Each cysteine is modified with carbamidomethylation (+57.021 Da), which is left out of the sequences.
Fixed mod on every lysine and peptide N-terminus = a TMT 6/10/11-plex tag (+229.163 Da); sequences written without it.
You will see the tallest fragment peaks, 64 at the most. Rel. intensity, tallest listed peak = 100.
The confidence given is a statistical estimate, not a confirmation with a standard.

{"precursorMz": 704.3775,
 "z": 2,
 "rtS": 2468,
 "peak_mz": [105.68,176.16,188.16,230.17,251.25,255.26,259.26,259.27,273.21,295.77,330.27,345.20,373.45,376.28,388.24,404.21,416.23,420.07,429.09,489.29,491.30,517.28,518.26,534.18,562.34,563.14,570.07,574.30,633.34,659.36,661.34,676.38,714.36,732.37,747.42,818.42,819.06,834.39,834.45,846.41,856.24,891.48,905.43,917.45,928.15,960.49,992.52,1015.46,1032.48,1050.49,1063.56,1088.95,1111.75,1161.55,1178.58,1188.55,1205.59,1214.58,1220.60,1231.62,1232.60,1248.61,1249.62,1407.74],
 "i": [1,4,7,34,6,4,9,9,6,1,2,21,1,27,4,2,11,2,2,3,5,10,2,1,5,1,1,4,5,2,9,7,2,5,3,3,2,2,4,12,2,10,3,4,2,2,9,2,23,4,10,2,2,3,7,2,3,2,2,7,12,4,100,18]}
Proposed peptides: {"DATGSANADK": "99%"}
Mods: only the fixed ones | Elemental formula: C52[13C]8H100N14[15N]2O22 | Monoisotopic mass: 1406.7407 Da | Intensity explained: 49% | Cleavages seen: 9 of 9 | Protein: Profilin (MGAL_10B041021, A0A8B6FT25) | Measured neutral mass: 1406.740 Da | Order not fixed by the main ion series: none
Explained peaks: 230.17 -> whole tag | 345.20 -> b1 | 376.28 -> y1 | 388.24 -> a2 | 416.23 -> b2 | 489.29 -> a3 | 491.30 -> y2 | 517.28 -> b3 | 562.34 -> y3 | 574.30 -> b4 | 633.34 -> a5 | 659.36 -> y4-NH3 | 661.34 -> b5 | 676.38 -> y4 | 714.36 -> b6-H2O | 732.37 -> b6 | 747.42 -> y5 | 818.42 -> a7 | 834.45 -> y6 | 846.41 -> b7 | 891.48 -> y7 | 917.45 -> b8 | 992.52 -> y8 | 1032.48 -> b9 | 1063.56 -> y9

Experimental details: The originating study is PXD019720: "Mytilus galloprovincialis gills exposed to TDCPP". Origin (species): Mytilus galloprovincialis. Conditions of this sample: run type: fraction series; material: gills; mixed conditions: control, solvent control (acetone) and TDCPP 10 µg/L at 7 and 28 days; extract: high pH reversed-phase peptide fraction; fraction: fraction 1. Proteins were proteolysed with trypsin. The peptides were measured on LTQ Orbitrap Elite.